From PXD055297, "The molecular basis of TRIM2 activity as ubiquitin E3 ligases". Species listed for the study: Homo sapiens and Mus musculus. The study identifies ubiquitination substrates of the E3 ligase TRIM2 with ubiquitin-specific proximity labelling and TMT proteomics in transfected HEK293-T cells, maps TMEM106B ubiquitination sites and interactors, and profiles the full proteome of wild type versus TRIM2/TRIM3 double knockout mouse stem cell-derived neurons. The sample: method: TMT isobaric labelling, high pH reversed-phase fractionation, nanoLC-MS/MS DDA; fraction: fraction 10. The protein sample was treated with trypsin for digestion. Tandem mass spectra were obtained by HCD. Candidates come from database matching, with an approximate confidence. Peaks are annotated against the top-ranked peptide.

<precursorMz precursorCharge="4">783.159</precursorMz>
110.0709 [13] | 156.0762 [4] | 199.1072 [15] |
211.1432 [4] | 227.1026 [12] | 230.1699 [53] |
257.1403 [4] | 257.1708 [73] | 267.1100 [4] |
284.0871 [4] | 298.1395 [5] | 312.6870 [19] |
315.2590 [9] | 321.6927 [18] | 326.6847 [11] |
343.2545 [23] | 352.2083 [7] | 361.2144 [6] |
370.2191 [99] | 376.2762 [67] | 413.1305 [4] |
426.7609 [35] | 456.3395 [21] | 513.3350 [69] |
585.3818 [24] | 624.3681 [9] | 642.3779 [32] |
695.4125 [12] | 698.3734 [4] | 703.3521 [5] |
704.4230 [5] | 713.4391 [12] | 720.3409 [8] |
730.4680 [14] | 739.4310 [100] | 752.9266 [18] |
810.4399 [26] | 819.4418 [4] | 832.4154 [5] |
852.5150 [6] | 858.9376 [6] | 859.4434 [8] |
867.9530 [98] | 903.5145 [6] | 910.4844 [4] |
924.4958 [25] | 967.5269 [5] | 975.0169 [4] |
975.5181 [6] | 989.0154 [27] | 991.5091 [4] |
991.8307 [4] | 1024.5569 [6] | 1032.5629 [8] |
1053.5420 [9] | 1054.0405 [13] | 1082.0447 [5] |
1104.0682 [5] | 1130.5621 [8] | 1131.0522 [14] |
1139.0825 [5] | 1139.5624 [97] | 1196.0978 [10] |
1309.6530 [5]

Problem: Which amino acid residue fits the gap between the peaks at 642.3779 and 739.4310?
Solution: The gap comes to 97.0531. The residue that fits is proline (P), residue mass 97.0528.

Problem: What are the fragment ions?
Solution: {"y1 +K[TMT6plex]": 376.2762, "y2 +H": 513.3350, "y2^2+": 257.1708, "y3 +E": 642.3779, "y3^2+": 321.6927, "y4 +P": 739.4310, "y4^2+": 370.2191, "y5 +L": 852.5150, "y5^2+": 426.7609, "y7 +GD": 1024.5569, "y10^2+ +IEE": 698.3734, "b1 +[TMT6plex]-L": 343.2545, "b2 +L": 456.3395, "b3 +E": 585.3818, "b4 +Q": 713.4391, "b5 +W[Trp->Kynurenin]": 903.5145, "b6 +E": 1032.5629, "b7^2+ +K[TMT6plex]": 695.4125, "b8^2+ +D": 752.9266, "b9^2+ +D": 810.4399, "b10^2+ +D": 867.9530, "b11^2+ +I": 924.4958, "b12^2+ +E": 989.0154, "b13^2+ +E": 1053.5420, "b14^2+ +G": 1082.0447, "b15^2+ +D": 1139.5624, "b16^2+ +L": 1196.0978, "y3-H2O": 624.3681, "y3-H2O^2+": 312.6870, "y4-H2O^2+": 361.2144, "b10-NH3^2+": 859.4434, "b15-H2O^2+": 1130.5621, "b15-NH3^2+": 1131.0522, "a1": 315.2590, "internal-PE-CO": 199.1072, "internal-LP": 211.1432, "internal-PE": 227.1026, "internal-EH": 267.1100, "immonium H": 110.0709, "cleaved tag": 230.1699, "b13^2+ isotope": 1054.0405}

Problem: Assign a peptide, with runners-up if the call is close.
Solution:
  [TMT6plex]-LLEQW[Trp->Kynurenin]EK[TMT6plex]DDDIEEGDLPEHK[TMT6plex] [90%]